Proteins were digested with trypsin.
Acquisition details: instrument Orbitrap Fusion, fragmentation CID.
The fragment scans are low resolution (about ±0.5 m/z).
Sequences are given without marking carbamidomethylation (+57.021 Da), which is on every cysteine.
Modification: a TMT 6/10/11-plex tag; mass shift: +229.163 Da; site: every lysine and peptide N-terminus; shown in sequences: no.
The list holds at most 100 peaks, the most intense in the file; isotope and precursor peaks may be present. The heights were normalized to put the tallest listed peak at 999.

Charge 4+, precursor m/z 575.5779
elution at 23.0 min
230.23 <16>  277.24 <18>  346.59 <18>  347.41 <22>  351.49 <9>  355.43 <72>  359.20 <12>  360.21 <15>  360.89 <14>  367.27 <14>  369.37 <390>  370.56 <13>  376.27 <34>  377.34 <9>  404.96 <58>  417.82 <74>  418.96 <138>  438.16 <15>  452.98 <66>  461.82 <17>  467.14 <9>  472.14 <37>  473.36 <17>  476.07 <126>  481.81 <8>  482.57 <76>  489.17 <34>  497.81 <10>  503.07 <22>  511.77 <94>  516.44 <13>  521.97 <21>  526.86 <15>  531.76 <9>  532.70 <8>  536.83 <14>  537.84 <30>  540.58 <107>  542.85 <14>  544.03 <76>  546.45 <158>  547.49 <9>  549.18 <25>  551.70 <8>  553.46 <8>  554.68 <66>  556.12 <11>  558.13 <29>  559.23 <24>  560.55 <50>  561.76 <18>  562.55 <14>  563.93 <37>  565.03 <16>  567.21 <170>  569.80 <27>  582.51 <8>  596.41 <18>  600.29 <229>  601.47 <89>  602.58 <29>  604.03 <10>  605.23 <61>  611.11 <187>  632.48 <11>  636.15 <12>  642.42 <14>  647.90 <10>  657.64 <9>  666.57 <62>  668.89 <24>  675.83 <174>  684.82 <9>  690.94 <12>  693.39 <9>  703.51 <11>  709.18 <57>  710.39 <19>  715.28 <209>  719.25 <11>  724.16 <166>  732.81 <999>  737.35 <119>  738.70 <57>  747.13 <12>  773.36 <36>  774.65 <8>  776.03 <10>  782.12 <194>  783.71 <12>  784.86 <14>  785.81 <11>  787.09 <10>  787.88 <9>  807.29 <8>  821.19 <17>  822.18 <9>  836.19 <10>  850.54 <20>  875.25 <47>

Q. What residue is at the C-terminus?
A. K, that is, lysine.

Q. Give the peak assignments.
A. 376.27 y_1, 546.45 y_5++, 611.11 y_6++, 675.83 y_7++, 732.81 y_8++, 782.12 y_9++, 850.54 y_10++, 600.29 b_3, 737.35 b_4, 369.37 b_4++, 418.96 b_5++, 476.07 b_6++, 540.58 b_7++, 668.89 b_9++, 377.34 y_1 isotope, 601.47 b_3 isotope

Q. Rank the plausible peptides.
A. EIQHVNEEQETKK
Estimated probability: 99%
Other candidates: none in contention

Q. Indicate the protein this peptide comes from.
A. Rho GTPase-activating protein 29 (ARHGAP29, Q52LW3), residues 769 to 781.

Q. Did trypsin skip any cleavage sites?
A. 1 in total, after K12.

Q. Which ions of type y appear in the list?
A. y1, y5, y6, y7, y8, y9 and y10.